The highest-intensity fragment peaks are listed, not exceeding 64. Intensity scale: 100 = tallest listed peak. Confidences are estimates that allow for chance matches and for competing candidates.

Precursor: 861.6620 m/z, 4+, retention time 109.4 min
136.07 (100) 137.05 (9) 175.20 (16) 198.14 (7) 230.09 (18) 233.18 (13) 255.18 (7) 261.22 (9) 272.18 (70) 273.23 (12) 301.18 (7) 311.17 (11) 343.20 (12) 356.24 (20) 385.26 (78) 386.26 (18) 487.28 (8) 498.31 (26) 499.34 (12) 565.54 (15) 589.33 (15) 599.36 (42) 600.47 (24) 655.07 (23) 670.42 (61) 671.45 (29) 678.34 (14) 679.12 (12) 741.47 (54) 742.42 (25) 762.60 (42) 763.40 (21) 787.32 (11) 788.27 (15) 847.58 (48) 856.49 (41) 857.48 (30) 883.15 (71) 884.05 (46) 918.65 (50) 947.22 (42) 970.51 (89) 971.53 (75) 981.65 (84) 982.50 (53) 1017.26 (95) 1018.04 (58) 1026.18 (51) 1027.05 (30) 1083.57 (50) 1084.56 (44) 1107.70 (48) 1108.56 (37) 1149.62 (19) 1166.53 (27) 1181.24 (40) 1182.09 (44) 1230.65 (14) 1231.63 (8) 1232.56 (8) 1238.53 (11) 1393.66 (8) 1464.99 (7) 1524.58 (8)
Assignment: AFHMDYYHTPLM(+15.99)IGAAGSAYM(+15.99)INDAATILPR
Estimated probability: 90%
Could also be: AFHM(+15.99)DYYHTPLMIGAAGSAYM(+15.99)INDAATILPR (confidence 10%)
Modified residues: oxidation on M12 and oxidation on M21
Theoretical neutral mass: 3442.6148 Da
Error: +1.2 ppm
Backbone bonds with an ion: 20 of 30
Protein match: Vitellogenin 7 precursor (vtg7, A3KMS4)
Observed mass: 3442.619 Da
Order not fixed by the main ion series: A1-H3, D5-T9, P10-M12, I13-G14, S18-A19
Matched peaks, taking the likeliest candidate:
136.07 (100) [imm. Y] 137.05 (9) [?] 175.20 (16) [y_1] 198.14 (7) [?] 230.09 (18) [?] 233.18 (13) [?] 255.18 (7) [y_2-NH3] 261.22 (9) [?] 272.18 (70) [y_2] 273.23 (12) [?] 301.18 (7) [?] 311.17 (11) [?] 343.20 (12) [?] 356.24 (20) [b_3] 385.26 (78) [y_3] 386.26 (18) [y_3 M+1] 487.28 (8) [b_4] 498.31 (26) [y_4] 499.34 (12) [?] 565.54 (15) [?] 589.33 (15) [b_15+++] 599.36 (42) [y_5] 600.47 (24) [?] 655.07 (23) [?] 670.42 (61) [y_6] 671.45 (29) [y_6 M+1] 678.34 (14) [?] 679.12 (12) [?] 741.47 (54) [y_7] 742.42 (25) [y_7 M+1] 762.60 (42) [b_12++] 763.40 (21) [?] 787.32 (11) [?] 788.27 (15) [?] 847.58 (48) [b_14++] 856.49 (41) [y_8] 857.48 (30) [?] 883.15 (71) [b_15++] 884.05 (46) [?] 918.65 (50) [b_16++] 947.22 (42) [b_17++] 970.51 (89) [y_9] 971.53 (75) [?] 981.65 (84) [b_18-H2O++] 982.50 (53) [?] 1017.26 (95) [?] 1018.04 (58) [?] 1026.18 (51) [b_19++] 1027.05 (30) [?] 1083.57 (50) [y_10] 1084.56 (44) [?] 1107.70 (48) [b_20++] 1108.56 (37) [?] 1149.62 (19) [?] 1166.53 (27) [b_9] 1181.24 (40) [b_21++] 1182.09 (44) [?] 1230.65 (14) [y_11] 1231.63 (8) [y_11 M+1] 1232.56 (8) [?] 1238.53 (11) [?] 1393.66 (8) [y_12] 1464.99 (7) [?] 1524.58 (8) [?]

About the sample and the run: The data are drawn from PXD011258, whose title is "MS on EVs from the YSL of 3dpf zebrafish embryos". Derived from Danio rerio. Sample conditions: material: extracellular vesicles. The enzyme used for digestion was trypsin. Instrument = LTQ Orbitrap; fragmentation = HCD. The fragment scans are low resolution (about ±0.5 m/z).